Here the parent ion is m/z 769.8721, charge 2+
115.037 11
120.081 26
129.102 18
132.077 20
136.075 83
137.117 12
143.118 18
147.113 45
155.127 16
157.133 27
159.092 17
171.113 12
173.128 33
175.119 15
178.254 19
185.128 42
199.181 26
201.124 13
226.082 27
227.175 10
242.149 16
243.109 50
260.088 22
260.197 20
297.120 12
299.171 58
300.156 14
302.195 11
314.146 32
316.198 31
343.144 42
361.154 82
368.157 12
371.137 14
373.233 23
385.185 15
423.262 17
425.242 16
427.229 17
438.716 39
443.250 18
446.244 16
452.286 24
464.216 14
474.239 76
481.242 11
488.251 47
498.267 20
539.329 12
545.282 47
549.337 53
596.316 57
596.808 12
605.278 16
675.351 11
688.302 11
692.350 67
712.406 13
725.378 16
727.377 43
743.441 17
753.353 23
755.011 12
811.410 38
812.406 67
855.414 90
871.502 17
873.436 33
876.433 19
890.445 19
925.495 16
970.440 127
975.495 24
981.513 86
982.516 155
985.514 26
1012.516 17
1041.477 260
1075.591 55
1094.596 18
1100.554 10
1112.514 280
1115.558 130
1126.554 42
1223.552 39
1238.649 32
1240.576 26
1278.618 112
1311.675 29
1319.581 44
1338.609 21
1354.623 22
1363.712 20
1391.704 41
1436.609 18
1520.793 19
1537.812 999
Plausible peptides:
- LANQAADYFGDAFK[Label:13C(6)15N(2)] (99%)
Mods: a heavy SILAC label on K14 | Calculated mass: 1537.7293 Da | Matched intensity: 30% | Cleavages seen: 11 of 13 | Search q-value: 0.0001 | Organism: Homo sapiens | Neutral mass: 1537.730 Da | Residues whose order the peaks leave open: L1-A2, G10-D11
Peak labels:
y1 +K[Label:13C(6)15N(2)]: 155.127
y2 +F: 302.195
y3 +A: 373.233
y5 +GD: 545.282
y6 +F: 692.350
y7 +Y: 855.414
y8 +D: 970.440
y9 +A: 1041.477
y10 +A: 1112.514
y11 +Q: 1240.576
y12 +N: 1354.623
b2 +LA: 185.128
b3 +N: 299.171
b4 +Q: 427.229
b5 +A: 498.267
y1-H2O: 137.117
y11-NH3: 1223.552
b5-NH3: 481.242
a2: 157.133
internal ANQ: 314.146
internal YFG: 368.157
internal ANQA: 385.185
imm(F): 120.081
imm(Y): 136.075

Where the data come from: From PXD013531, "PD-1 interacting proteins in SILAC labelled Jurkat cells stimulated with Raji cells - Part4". The sample analysed here came from Homo sapiens. The study identifies proteins that interact with PD-1 in Jurkat T cells expressing Twin-Strep-tagged PD-1 after contact with SILAC heavy-labelled Raji B cells, expressing or lacking PD-L1, that present the superantigen SEE. Cells were analysed before stimulation and after 2 min of stimulation, in three independent replicates. The sample: strain: Jurkat T cells with heavy-labelled Raji B cells; material: PD-1-OST affinity-purified complexes from cell lysate; extract: Strep-Tactin affinity purification. Protein digestion was performed with trypsin. Acquired on Orbitrap Fusion Lumos. These are deconvoluted peaks, so an ion of higher charge, the precursor included, can appear at its 1+ m/z.